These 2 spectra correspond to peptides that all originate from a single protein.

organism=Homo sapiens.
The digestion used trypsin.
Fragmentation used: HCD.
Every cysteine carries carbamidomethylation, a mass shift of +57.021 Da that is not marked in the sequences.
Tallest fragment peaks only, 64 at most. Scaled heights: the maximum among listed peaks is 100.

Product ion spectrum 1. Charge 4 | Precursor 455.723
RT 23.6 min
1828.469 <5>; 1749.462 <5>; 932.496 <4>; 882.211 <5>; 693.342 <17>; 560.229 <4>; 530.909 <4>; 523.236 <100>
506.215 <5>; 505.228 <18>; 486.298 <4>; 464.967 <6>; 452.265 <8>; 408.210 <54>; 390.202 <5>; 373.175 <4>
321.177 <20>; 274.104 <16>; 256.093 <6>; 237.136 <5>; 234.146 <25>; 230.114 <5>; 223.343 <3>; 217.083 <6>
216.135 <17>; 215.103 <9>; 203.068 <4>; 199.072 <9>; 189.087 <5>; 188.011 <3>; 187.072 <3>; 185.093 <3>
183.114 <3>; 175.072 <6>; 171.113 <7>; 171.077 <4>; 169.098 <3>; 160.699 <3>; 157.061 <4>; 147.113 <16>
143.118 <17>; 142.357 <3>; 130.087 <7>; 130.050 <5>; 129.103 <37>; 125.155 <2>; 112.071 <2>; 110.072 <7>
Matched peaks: 147.113 is y1 | 234.146 is y2 | 321.177 is y3 | 408.210 is y4 | 523.236 is y5 | 693.342 is y7 | 216.135 is b2 | 452.265 is b4 | 129.103 is y1-H2O | 130.087 is y1-NH3 | 390.202 is y4-H2O | 505.228 is y5-H2O | 506.215 is y5-NH3 | 143.118 is int(GL-CO) | 157.061 is int(SS-H2O) | 171.077 is int(TS-H2O) | 171.113 is int(GL) | 175.072 is int(SS) | 187.072 is int(EG) | 189.087 is int(TS) | 199.072 is int(SE-H2O) | 203.068 is int(DS) | 217.083 is int(SE) | 230.114 is int(TQ) | 237.136 is int(VH) | 256.093 is int(SEG-H2O) | 274.104 is int(SEG) | 373.175 is int(GLDS) | 110.072 is imm(H)
Proposed peptides:
#1 SKVHTQETSEGLDSSSK, probability 99%

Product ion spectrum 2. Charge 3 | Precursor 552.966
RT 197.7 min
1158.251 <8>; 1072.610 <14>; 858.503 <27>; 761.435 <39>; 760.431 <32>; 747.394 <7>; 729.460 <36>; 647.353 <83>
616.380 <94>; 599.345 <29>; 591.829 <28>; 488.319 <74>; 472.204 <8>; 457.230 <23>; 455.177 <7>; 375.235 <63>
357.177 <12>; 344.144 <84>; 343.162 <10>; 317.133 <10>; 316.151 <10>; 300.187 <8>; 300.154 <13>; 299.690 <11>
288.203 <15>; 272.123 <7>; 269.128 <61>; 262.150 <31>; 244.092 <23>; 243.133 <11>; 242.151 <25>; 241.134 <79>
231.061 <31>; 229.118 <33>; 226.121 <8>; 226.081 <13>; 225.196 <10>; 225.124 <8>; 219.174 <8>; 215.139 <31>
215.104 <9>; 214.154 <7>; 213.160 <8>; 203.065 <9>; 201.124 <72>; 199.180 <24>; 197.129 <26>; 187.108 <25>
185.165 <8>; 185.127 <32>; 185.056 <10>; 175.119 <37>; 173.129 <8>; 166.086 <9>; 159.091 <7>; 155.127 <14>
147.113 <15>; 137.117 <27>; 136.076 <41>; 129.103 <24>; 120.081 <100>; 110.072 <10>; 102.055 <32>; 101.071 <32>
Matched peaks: 175.119 is y1 | 262.150 is y2 | 375.235 is y3 | 488.319 is y4 | 616.380 is y5 | 729.460 is y6 | 858.503 is y7 | 1072.610 is y9 | 231.061 is b2 | 344.144 is b3 | 457.230 is b4 | 599.345 is y5-NH3 | 299.690 is y5-H2O(2+) | 591.829 is y10-H2O(2+) | 203.065 is a2 | 316.151 is a3 | 343.162 is int(QDV) | 357.177 is int(IQD) | 472.204 is int(QDVE) | 101.071 is imm(Q) | 102.055 is imm(E)
Proposed peptides:
#1 DDLIQDVEIQIISR, probability 99%

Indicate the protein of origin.
Glutathione S-transferase C-terminal domain-containing protein (GSTCD, Q8NEC7).

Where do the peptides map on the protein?
DDLIQDVEIQIISR (65-78), SKVHTQETSEGLDSSSK (219-235).

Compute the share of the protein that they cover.
31 out of 633 residues (5%).